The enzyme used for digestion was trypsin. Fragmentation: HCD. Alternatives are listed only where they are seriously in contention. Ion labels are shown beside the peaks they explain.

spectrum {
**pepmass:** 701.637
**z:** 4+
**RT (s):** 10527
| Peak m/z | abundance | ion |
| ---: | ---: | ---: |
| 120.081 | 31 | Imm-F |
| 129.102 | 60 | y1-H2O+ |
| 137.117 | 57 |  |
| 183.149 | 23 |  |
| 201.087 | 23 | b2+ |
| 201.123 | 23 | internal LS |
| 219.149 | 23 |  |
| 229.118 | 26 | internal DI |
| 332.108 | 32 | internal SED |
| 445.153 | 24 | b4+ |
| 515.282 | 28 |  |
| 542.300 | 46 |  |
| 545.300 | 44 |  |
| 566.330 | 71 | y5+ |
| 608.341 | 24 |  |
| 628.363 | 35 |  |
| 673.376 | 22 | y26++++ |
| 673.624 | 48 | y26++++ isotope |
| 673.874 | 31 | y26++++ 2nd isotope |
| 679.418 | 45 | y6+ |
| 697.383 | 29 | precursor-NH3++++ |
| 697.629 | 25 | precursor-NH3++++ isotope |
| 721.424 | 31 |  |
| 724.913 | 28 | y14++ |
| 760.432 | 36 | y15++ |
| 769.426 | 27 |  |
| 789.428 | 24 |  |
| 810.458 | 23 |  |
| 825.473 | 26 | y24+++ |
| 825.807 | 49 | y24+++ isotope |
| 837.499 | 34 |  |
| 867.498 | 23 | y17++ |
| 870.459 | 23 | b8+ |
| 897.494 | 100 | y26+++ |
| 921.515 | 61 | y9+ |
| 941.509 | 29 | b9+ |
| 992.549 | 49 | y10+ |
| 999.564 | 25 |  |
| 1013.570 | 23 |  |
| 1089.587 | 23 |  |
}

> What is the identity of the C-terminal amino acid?
That is lysine (K).

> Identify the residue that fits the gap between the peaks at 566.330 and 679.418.
Difference 113.088, in line with leucine or isoleucine (L/I) (residue mass 113.084).

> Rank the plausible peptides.
(ac)-ASEDIAKLAETLAKTQVAGGQLSFKGK
Reliability: confident, 99%